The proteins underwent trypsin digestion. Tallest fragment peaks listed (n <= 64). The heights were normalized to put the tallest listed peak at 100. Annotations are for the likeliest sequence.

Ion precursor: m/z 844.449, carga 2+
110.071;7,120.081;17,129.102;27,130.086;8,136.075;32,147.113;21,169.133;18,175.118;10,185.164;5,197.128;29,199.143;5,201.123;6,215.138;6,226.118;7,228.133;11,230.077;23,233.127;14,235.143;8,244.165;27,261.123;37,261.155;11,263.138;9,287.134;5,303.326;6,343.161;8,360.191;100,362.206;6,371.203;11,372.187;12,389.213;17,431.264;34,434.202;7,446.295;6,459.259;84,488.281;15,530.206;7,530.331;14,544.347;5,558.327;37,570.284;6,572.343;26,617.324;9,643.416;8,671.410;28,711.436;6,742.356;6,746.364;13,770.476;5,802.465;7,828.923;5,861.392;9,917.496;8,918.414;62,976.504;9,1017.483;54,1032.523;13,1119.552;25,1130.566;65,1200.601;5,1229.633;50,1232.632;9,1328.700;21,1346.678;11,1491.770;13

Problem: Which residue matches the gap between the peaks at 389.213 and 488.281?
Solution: The spacing of 99.068 matches valine (V), whose residue mass is 99.068.

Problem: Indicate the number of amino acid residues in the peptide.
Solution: 15 residues long.

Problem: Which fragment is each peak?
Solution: b3 at 360.191; b4 at 459.259; y10 at 1130.566; y8 at 918.414; y9 at 1017.483; y11 at 1229.633; b5 at 558.327; PY internal at 261.123; a4 at 431.264; immonium Y at 136.075; b2 at 197.128; b6 at 671.410; y1-H2O at 129.102; PYVVI internal at 572.343; y12 at 1328.700; y1 at 147.113; a2 at 169.133; y3 at 389.213; y4 at 488.281; a5 at 530.331; PY-CO internal at 233.127; y6 at 746.364; y13 at 1491.770; y3-NH3 at 372.187; y2 at 261.155; VQ internal at 228.133; y3-H2O at 371.203; YV internal at 263.138; y5 at 617.324; y7 at 861.392; YV-CO internal at 235.143; y1-NH3 at 130.086; a6 at 643.416; YVV internal at 362.206; b11 at 1200.601; VV internal at 199.143; b7 at 770.476

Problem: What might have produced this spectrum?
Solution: VPYVVIVGDEEVQNK (confident)

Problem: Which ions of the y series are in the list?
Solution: y1, y2, y3, y4, y5, y6, y7, y8, y9, y10, y11, y12 and y13.

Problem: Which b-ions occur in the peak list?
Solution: b2, b3, b4, b5, b6, b7 and b11.

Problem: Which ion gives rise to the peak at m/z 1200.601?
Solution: The signal at m/z 1200.601 is annotated b11: the first 11 residues (VPYVVIVGDEE), charge 1+.

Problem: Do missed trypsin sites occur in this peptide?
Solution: No missed cleavages.